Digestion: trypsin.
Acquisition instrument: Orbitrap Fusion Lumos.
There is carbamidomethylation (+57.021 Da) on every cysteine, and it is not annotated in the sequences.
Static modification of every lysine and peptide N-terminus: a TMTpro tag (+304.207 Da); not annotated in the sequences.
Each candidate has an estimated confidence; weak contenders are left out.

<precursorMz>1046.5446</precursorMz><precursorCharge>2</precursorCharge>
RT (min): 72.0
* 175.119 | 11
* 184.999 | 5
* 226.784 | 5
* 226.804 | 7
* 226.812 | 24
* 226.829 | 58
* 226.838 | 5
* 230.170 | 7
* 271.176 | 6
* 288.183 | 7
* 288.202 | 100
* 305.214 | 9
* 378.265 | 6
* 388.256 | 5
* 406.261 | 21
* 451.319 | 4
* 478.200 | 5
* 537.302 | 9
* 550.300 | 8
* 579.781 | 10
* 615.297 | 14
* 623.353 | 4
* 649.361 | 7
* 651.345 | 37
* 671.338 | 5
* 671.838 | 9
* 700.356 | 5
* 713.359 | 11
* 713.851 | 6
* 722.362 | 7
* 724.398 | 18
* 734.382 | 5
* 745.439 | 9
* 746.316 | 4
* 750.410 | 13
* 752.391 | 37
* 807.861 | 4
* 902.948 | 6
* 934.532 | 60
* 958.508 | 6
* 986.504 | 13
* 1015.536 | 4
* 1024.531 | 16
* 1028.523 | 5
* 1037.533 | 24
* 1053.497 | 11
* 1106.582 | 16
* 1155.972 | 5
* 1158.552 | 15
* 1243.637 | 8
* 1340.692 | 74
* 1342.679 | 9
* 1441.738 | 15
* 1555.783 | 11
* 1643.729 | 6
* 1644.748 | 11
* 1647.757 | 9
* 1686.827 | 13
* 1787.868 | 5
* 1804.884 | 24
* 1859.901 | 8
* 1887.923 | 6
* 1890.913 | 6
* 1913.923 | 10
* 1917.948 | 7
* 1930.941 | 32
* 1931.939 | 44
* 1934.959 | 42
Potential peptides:
#1 TMNTPHGDAITVFDLR, 99%
Molecular formula: C85[13C]7H147N23[15N]2O28S; Calculated mass: 2091.0744 Da; Precursor mass error: +0.1 ppm; Explained intensity: 64%; Observed mass: 2091.075 Da
Labelled peaks:
- y1, 175.119
- y2-17, 271.176
- y2, 288.202
- whole tag, 305.214
- a1, 378.265
- b1, 406.261
- internal PHGDA, 478.200
- b2, 537.302
- y4, 550.300
- b8(2+), 579.781
- b9(2+), 615.297
- a3, 623.353
- y5, 649.361
- b3, 651.345
- b10(2+), 671.838
- b11-18(2+), 713.359
- b11-17(2+), 713.851
- b11(2+), 722.362
- a4, 724.398
- b4-18, 734.382
- y6, 750.410
- b4, 752.391
- b14(2+), 902.948
- y8, 934.532
- a6, 958.508
- b6, 986.504
- prec-18(2+), 1037.533
- y10, 1106.582
- b8, 1158.552
- y11, 1243.637
- y12, 1340.692
- b10, 1342.679
- y13, 1441.738
- y14, 1555.783
- y15, 1686.827
- b14-17, 1787.868
- b14, 1804.884
- b15, 1917.948